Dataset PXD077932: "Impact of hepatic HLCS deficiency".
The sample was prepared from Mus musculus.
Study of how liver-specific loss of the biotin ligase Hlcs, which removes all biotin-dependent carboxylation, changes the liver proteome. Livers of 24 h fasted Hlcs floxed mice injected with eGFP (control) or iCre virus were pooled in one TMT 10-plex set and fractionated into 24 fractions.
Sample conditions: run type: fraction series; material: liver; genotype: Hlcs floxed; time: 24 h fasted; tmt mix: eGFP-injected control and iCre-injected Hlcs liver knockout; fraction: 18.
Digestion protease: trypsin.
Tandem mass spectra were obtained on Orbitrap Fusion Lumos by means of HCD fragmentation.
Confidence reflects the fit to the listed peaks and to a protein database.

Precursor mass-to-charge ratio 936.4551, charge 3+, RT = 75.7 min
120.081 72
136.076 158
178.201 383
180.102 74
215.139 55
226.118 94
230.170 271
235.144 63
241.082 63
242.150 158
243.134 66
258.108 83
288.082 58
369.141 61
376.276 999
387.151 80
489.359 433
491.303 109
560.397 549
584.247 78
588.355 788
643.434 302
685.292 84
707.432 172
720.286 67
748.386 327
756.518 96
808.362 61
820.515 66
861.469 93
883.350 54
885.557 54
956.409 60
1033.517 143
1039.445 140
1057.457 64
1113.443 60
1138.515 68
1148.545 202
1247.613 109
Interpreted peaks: 376.28 y1 +K[+229.1629], 491.30 y2 +D, 588.36 y3 +P, 748.39 y4 +C[+57.0215], 861.47 y5 +L, 1033.52 y7 +GD, 1148.55 y8 +D, 1247.61 y9 +V, 584.25 b5, 685.29 b6 +T, 956.41 b9 +DGV, 1057.46 b10 +T, 1039.45 b10-H2O, 1138.52 b11-H2O, 226.12 internal PQ, 242.15 internal LQ, 288.08 internal DGD, 387.15 internal VDGD, 136.08 Imm-Y, 230.17 cleaved tag
ID: DGPQWTDGVTVLQYVDGDLC[+57.0215]PDK[+229.1629] (confident)
PTMs: carbamidomethylation on C20 and a TMT 6/10/11-plex tag on K23
Monoisotopic mass: 2806.3323 Da
Backbone bonds with an ion: 12 of 22
Protein's organism: Mus musculus
Stretches of unproven order: D1-W5, D7-V9, V11-Y14, G17-D18